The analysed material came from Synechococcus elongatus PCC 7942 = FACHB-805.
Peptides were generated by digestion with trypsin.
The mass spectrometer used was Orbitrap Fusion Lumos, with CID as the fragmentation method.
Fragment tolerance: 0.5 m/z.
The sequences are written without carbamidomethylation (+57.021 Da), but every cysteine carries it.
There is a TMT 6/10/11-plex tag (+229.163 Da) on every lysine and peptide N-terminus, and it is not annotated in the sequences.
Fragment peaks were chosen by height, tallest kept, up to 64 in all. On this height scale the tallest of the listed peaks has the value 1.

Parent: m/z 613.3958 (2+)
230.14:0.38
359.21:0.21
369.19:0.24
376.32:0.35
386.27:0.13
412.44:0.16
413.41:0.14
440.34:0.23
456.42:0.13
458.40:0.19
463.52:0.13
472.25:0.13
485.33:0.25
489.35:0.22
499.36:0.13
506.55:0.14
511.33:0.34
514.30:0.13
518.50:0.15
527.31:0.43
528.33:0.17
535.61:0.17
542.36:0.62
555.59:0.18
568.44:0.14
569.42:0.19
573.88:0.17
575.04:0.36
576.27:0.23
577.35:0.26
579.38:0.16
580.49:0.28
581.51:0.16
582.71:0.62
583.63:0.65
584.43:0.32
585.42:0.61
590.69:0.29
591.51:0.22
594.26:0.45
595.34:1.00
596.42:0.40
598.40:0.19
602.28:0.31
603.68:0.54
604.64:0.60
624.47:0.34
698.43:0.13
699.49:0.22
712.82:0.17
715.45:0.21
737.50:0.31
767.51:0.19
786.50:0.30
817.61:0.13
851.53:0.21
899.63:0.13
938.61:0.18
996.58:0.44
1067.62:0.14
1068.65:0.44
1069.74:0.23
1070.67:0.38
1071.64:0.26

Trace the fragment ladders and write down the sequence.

Given a precursor m/z of 613.3958 and a charge of 2+, the neutral mass equals 1224.777 Da.

y series, C-terminal residue first, counted from water plus a proton (19.018):
y ion 489.35: +470.33 = perhaps K(+229.16) + L/I (order unknown)
y ion 602.28: +112.93 = L/I
y ion 715.45: +113.17 = L/I
y ion 786.50: +71.05 = A
y ion 899.63: +113.13 = L/I
End of the y ladder to MH+: 326.15 = P with the terminal +229.16

The b series is read from the N-terminus and starts from a proton (1.007):
b2 440.34: +439.33 = perhaps L/I + P, after taking off the terminal +229.16 (order unknown)
b3 511.33: +70.99 = A
b4 624.47: +113.14 = L/I
b5 737.50: +113.03 = L/I
b6 851.53: +114.03 = N
b7 938.61: +87.08 = S
Gap from the last b ion to MH+ - H2O: 269.16 = perhaps L/I + R (order unknown)

What the steps support is PLALLNS(269.16 Da); they leave the rest open. Each L may be isoleucine.

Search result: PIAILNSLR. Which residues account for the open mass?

LR weighs 269.185, for the gap of 269.16.
Total: 1224.776 Da calculated, 1224.777 Da from the precursor.

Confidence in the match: 0.99
Annotated peaks: 489.35 -> y4, 602.28 -> y5, 715.45 -> y6, 786.50 -> y7, 899.63 -> y8, 440.34 -> b2, 511.33 -> b3, 624.47 -> b4, 737.50 -> b5, 851.53 -> b6, 938.61 -> b7, 472.25 -> y4-NH3, 698.43 -> y6-NH3, 604.64 -> parent-H2O++